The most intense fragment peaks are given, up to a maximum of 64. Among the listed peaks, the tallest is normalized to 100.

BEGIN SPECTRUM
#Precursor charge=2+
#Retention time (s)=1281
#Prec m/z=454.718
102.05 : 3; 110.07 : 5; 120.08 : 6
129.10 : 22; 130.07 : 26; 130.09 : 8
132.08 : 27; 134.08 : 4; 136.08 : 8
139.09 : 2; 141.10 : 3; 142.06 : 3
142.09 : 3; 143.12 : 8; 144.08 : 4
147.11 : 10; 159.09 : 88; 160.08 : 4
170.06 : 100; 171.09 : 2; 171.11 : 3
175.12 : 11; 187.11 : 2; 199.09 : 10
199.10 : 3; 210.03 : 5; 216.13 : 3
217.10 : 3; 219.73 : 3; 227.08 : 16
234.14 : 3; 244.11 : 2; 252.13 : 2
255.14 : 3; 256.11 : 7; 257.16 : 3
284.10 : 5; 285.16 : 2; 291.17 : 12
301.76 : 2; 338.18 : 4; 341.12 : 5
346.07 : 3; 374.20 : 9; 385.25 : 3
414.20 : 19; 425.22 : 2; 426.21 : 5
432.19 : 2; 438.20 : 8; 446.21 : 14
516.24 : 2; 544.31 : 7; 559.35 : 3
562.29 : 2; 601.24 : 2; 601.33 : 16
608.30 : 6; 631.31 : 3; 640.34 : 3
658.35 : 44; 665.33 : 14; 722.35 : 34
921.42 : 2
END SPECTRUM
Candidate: WGGGIM(ox)GSK - high
Modified residues: oxidation on M6; Formula: C39H61N11O12S; Matched intensity: 46%; Cleavages seen: 7 of 8; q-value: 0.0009; Residues the ladder does not order: G4-I5
Ions assigned:
129.10,y1-H2O
130.09,y1-NH3
147.11,y1
159.09,Imm-W
216.13,y2-H2O
234.14,y2
244.11,b2
285.16,int. GGGI
291.17,y3
374.20,y4-CH4SO
438.20,y4
446.21,precursor-NH3^2
544.31,y6-CH4SO
601.33,y7-CH4SO
608.30,y6
658.35,y8-CH4SO
665.33,y7
722.35,y8

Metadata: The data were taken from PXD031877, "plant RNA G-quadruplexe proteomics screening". The analysed material came from Arabidopsis thaliana. Recorded for this sample: material: 7-day-old seedling lysate. Digested with trypsin. These spectra were measured on Q Exactive HF-X.